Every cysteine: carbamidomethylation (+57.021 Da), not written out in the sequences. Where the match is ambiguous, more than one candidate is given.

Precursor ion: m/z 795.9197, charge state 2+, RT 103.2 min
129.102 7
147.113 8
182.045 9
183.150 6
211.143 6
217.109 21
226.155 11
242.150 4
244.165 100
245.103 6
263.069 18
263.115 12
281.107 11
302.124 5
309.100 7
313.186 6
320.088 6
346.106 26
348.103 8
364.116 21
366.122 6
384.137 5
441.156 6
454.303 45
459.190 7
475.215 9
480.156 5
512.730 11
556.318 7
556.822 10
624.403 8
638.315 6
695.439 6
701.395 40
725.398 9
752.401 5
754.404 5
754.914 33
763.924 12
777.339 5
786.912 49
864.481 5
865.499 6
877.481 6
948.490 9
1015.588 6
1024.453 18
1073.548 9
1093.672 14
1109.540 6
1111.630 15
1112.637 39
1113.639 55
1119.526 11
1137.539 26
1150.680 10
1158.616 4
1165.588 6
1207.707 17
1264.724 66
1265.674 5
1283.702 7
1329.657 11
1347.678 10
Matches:
  (+42.01)-M(+15.99)HGGGPTVTAGLPLPK | 99%
Modifications: acetylation on the N-terminus and oxidation on M1
Chemical formula: C70H115N19O21S
Matched intensity: 58%
Source protein: C-1-tetrahydrofolate synthase, cytoplasmic (MTHFD1, P11586)
Order not shown by the fragments: P6-T9, P13-L14
Ion assignments: 129.102 y1-H2O+, 147.113 y1+, 183.150 internal-LP-CO, 211.143 internal-LP, 226.155 y2-H2O+, 242.150 internal-AGL, 244.165 y2+, 263.115 b2-CH4SO+, 309.100 b2-H2O+, 366.122 b3-H2O+, 384.137 b3+, 441.156 b4+, 454.303 y4+, 475.215 b10-H2O++, 512.730 b11++, 624.403 y6+, 695.439 y7+, 701.395 y15++, 763.924 prec-CH4SO++, 777.339 b8-H2O+, 786.912 prec-H2O++, 1024.453 b11+, 1093.672 y11+, 1109.540 a12+, 1119.526 b12-H2O+, 1137.539 b12+, 1150.680 y12+, 1207.707 y13+, 1264.724 y14+, 1329.657 b14-H2O+, 1347.678 b14+

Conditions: Sample from Homo sapiens. The digest was prepared with trypsin. The method of fragmentation was HCD.